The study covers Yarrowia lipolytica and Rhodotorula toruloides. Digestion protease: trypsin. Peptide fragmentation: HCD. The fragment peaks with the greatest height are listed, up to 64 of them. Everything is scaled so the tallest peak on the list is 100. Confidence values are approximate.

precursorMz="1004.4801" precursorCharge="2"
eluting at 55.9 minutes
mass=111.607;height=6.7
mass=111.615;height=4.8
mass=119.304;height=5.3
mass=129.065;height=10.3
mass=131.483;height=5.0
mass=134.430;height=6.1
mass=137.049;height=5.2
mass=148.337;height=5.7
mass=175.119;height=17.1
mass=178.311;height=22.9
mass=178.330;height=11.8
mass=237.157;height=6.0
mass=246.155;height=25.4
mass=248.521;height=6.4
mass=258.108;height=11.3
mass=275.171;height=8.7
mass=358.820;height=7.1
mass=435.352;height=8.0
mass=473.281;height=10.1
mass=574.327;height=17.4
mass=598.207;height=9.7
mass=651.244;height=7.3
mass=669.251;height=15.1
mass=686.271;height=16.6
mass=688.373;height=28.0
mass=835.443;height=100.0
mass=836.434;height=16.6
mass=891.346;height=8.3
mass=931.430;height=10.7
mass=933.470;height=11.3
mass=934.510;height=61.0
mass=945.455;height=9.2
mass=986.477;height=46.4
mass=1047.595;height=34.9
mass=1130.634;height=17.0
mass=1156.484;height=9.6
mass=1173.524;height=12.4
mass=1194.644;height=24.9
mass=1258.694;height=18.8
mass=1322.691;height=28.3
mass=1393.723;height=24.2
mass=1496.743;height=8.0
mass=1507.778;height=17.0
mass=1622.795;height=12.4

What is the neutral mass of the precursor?
It comes to 2006.946 Da, via (m/z − 1.00728) × 2.

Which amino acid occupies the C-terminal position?
That is arginine (R).

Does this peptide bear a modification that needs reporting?
Yes, the peptide bears oxidation on M9.

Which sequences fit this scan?
GAQEDNAQM[Oxidation]LVFNTQVAR
Estimated probability: 98%
Close rivals: none

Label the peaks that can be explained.
835.443 (y7); 934.510 (y8); 1047.595 (y9); 1322.691 (y11); 688.373 (y6); 246.155 (y2); 1194.644 (y10); 1393.723 (y12); 1258.694 (y11-64); 574.327 (y5); 175.119 (y1); 1130.634 (y10-64); 1507.778 (y13); 686.271 (b7); 669.251 (b7-17); 1622.795 (y14); 1173.524 (b11); 258.108 (int QE); 931.430 (y16-18^2); 129.065 (b2); 473.281 (y4); 598.207 (b6-17); 1156.484 (b11-17)

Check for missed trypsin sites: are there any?
No.

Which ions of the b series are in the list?
b2, b7 and b11.

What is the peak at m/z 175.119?
m/z 175.119 = y1; the last residue (R), charge 1+.